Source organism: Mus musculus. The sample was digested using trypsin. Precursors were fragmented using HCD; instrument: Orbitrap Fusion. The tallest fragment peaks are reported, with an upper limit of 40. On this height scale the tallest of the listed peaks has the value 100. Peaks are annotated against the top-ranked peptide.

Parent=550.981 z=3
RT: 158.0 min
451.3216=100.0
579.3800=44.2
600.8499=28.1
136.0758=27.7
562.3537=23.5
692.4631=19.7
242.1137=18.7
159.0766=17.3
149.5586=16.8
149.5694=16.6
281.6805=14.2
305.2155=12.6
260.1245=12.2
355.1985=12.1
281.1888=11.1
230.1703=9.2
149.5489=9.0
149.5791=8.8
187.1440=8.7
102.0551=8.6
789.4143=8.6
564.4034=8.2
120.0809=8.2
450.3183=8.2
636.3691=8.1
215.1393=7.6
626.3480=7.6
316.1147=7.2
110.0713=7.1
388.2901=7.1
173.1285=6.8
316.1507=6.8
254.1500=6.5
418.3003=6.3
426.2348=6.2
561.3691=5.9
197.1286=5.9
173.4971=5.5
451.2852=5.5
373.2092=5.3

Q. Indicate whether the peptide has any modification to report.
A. Yes, it carries a TMTpro tag on K13.

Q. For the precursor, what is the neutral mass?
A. 1649.921 Da, where the mass equals 3 times (m/z − 1.00728).

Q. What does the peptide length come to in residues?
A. It has 13 residues.

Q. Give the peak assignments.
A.
ion	m/z
y1	451.3216
y2	579.3800
y2-NH3	562.3537
y3	692.4631
b3-H2O	242.1137
b2	159.0766
y2-NH3 2+	281.6805
whole tag	305.2155
b3	260.1245
b4-H2O	355.1985
internal TL-CO	187.1440
E immonium	102.0551
internal TL	215.1393
b7-H2O	626.3480
internal DAE	316.1147
internal SID	316.1507
b5-H2O	426.2348
y2-H2O	561.3691
internal TL-H2O	197.1286
b4	373.2092

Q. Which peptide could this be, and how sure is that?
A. SATLASIDAELQK[TMTpro], probability 99%

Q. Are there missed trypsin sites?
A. There are none.

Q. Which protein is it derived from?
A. Kinesin-1 heavy chain (Kif5b, Q61768), residues 527 to 539.

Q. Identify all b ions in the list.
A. b2, b3 and b4.

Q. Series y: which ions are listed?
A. y1, y2 and y3.